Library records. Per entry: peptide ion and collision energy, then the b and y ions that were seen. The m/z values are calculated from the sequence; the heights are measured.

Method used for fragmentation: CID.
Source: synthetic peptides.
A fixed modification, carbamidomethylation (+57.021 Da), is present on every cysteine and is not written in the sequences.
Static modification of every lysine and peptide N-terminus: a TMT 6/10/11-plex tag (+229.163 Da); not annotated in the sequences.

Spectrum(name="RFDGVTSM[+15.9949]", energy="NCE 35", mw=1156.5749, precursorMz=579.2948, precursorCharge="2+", peaks=[(496.772, 100, "b7++"), (648.367, 50, "b3"), (510.223, 25, "y5")])

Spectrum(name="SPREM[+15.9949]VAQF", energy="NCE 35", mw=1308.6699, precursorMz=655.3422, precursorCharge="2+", peaks=[(572.803, 100, "b8++"), (414.255, 26, "b2"), (993.482, 20, "y8"), (317.202, 16, "b1"), (508.773, 15, "b7++"), (1016.540, 15, "b7"), (699.399, 9, "b4"), (464.250, 8, "y4"), (423.721, 7, "b5++"), (570.356, 5, "b3"), (294.145, 4, "y2"), (350.203, 4, "b4++"), (473.255, 4, "b6++"), (611.286, 4, "y5"), (945.503, 4, "b6"), (365.182, 3, "y3"), (846.434, 3, "b5"), (497.245, 1, "y8++"), (1144.598, 1, "b8")])

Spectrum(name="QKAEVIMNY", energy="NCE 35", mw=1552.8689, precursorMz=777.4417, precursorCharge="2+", peaks=[(686.905, 100, "b8++"), (564.363, 54, "b6++"), (629.883, 43, "b7++"), (507.821, 29, "b5++"), (458.287, 21, "b4++"), (1127.719, 10, "b6"), (1014.635, 9, "b5"), (768.360, 6, "y6"), (915.566, 4, "b4"), (1258.759, 4, "b7"), (296.124, 2, "y2"), (358.229, 2, "b1"), (427.165, 2, "y3"), (715.487, 2, "b2"), (786.524, 1, "b3"), (1196.655, 1, "y8")])